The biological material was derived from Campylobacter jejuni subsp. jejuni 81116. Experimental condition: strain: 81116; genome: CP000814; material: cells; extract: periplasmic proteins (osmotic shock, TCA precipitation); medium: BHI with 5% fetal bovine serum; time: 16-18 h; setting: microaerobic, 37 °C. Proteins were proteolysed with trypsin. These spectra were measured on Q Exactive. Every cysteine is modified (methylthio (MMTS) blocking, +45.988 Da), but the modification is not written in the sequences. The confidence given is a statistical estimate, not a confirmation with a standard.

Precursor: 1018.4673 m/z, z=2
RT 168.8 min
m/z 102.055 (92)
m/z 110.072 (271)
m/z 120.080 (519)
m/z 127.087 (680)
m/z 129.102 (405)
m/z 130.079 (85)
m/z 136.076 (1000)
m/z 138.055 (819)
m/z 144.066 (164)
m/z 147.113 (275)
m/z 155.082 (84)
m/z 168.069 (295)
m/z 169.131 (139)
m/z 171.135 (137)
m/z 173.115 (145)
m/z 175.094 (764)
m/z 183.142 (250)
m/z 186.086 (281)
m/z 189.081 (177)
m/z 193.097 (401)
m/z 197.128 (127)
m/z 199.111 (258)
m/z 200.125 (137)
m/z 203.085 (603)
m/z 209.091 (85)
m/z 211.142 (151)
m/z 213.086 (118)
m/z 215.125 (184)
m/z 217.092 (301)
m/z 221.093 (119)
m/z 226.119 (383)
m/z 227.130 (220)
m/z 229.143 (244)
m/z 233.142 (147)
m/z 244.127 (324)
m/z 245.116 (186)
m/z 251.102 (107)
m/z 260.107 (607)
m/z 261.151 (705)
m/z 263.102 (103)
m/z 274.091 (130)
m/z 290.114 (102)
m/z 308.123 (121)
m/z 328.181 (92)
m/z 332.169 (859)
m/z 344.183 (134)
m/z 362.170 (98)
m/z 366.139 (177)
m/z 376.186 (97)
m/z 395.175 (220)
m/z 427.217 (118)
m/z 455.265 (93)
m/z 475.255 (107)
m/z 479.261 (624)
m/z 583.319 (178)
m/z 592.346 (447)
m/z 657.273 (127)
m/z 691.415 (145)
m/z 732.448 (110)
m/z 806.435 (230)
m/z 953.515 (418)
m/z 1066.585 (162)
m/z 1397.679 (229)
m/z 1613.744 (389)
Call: AMGYSEDDTLFDVLFANK
Confidence: very strong
Calculated monoisotopic mass: 2034.9245 Da
Precursor mass error: -2.2 ppm
Explained intensity: 44%
Backbone bonds with an ion: 12 of 17
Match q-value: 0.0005
From protein: Periplasmic nitrate reductase (napA, A8FLJ3)
Observed mass: 2034.920 Da
Order taken from the database: A1-M2, S5-E6, D7-T9, F15-A16
Peak annotations: immonium E 102.055; immonium F 120.080; y1-H2O 129.102; immonium Y 136.076; y1 147.113; b2 203.085; y2-NH3 244.127; b3 260.107; y2 261.151; int. GYS-H2O 290.114; int. GYS 308.123; int. FDV 362.170; int. LFD 376.186; int. LFDV 475.255; y4 479.261; y5 592.346; y6 691.415; y7 806.435; y8 953.515; y9 1066.585; y12 1397.679; y14 1613.744